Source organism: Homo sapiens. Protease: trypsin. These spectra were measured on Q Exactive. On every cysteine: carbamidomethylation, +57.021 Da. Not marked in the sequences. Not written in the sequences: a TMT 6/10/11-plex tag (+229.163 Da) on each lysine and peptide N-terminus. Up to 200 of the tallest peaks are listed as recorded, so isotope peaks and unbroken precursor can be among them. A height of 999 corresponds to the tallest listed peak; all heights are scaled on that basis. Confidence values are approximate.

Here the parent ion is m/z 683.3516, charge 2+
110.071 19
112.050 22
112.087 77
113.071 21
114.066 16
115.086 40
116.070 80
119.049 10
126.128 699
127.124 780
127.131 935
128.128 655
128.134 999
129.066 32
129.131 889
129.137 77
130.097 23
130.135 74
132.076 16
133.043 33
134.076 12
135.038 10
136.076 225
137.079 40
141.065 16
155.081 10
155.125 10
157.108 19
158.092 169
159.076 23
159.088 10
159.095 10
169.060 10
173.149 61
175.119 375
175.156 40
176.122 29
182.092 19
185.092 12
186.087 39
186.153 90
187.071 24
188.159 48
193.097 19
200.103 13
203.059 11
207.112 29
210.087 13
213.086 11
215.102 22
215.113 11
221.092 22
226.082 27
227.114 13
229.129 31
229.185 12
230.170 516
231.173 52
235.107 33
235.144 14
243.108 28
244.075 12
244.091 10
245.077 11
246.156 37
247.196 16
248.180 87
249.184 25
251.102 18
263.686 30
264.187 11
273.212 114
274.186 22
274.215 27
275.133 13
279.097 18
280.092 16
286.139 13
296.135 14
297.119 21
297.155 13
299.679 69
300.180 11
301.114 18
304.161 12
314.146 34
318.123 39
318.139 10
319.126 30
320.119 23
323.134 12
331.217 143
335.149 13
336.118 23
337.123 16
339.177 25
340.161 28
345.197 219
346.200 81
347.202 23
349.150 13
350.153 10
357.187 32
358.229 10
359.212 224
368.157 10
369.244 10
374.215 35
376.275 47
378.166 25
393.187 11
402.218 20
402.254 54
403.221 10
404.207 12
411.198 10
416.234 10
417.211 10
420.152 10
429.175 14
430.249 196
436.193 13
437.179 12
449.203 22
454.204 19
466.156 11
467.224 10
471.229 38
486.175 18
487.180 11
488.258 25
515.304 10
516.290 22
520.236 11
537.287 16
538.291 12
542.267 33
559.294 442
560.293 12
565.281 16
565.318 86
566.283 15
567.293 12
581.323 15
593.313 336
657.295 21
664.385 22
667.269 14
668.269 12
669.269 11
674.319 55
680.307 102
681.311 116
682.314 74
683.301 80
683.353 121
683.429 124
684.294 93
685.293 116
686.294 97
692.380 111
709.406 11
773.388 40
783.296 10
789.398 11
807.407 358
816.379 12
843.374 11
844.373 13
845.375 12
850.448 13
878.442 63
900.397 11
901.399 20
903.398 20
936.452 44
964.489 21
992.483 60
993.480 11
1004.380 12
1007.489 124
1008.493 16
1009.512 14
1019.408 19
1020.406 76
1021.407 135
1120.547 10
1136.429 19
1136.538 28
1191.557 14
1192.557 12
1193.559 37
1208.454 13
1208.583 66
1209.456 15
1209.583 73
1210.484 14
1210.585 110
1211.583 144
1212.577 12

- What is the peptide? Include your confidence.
  EAYVN[+0.9840]ANQAR
Est. probability: 99%

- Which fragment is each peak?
  imm. R-NH3 112.09, reporter 126.13, reporter 127.12, reporter 127.13, reporter 128.13, reporter 128.13, reporter 129.13, reporter 129.14, reporter 130.14, imm. Y 136.08, imm. Y isotope 137.08, y1-H2O 157.11, y1-NH3 158.09, int N[+0.9840]A-CO 159.08, y1-NH3 isotope 159.10, y1 175.12, y1 isotope 176.12, int AN 186.09, int N[+0.9840]A 187.07, int QA 200.10, int AY-CO 207.11, int VN[+0.9840] 215.10, int NQ-CO 215.11, y2-NH3 229.13, tag ion 230.17, tag ion isotope 231.17, int AY 235.11, int NQ 243.11, y2 246.16, int VN[+0.9840]A 286.14, int N[+0.9840]AN 301.11, int ANQ 314.15, a1 331.22, y3-NH3 357.19, b1 359.21, y3 374.22, int YVN[+0.9840] 378.17, a2 402.25, int N[+0.9840]ANQ 429.18, b2 430.25, int AYVN[+0.9840] 449.20, y4-NH3 471.23, y4 488.26, y5-NH3 542.27, y5 559.29, y5 isotope 560.29, a3 565.32, b3 593.31, y6-NH3 657.30, a4 664.39, y6 674.32, prec++ 683.35, b4 692.38, y7 773.39, b5-H2O 789.40, b5 807.41, a6 850.45, b6 878.44, y8 936.45, a7 964.49, b7 992.48, b7 isotope 993.48, y9 1007.49, y9 isotope 1008.49, b8 1120.55

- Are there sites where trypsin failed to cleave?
  None were missed.

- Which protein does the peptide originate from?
  Mini-chromosome maintenance complex-binding protein (MCMBP, Q9BTE3), residues 143 to 152.

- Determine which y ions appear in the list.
  y1, y2, y3, y4, y5, y6, y7, y8 and y9.